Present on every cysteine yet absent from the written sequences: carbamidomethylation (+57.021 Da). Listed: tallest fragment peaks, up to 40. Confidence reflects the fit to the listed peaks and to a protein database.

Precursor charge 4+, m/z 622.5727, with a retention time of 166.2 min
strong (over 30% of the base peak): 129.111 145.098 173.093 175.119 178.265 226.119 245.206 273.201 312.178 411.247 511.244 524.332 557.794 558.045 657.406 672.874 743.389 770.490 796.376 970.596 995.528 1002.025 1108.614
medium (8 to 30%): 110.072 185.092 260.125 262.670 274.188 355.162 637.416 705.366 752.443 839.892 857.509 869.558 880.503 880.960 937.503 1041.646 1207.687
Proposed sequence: TASPQELDAMVHVLDGADILVHR - 0.99
Modified residues: none | Theoretical neutral mass: 2486.2588 Da | Precursor mass error: +1.2 ppm | Intensity explained: 62% | Cleavages seen: 16 of 22 | Measured neutral mass: 2486.262 Da | Residues the ladder does not order: T1-A2, P4-Q5, D8-V11, G16-A17
Assigned peaks:
- y1, 175.119
- y2, 312.178
- y3, 411.247
- y4, 524.332
- y4^2, 262.670
- y5, 637.416
- y6, 752.443
- y8, 880.503
- y9, 995.528
- y10, 1108.614
- y11, 1207.687
- y12^2, 672.874
- y16^2, 880.960
- y17^2, 937.503
- y18^2, 1002.025
- y20^3, 743.389
- y20^4, 557.794
- b2, 173.093
- b3, 260.125
- a2, 145.098
- internal SP, 185.092
- internal PQ, 226.119
- internal PQE, 355.162
- immonium H, 110.072
- y20^4 M+1, 558.045

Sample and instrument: The material is from Rhizobium etli CFN 42. Recorded for this sample: strain: CFN42; material: free-living cells; setting: free-living culture; time: 6 h growth; medium: minimal medium with ammonium chloride and succinate. The digest was prepared with trypsin. Instrument: LTQ, HCD.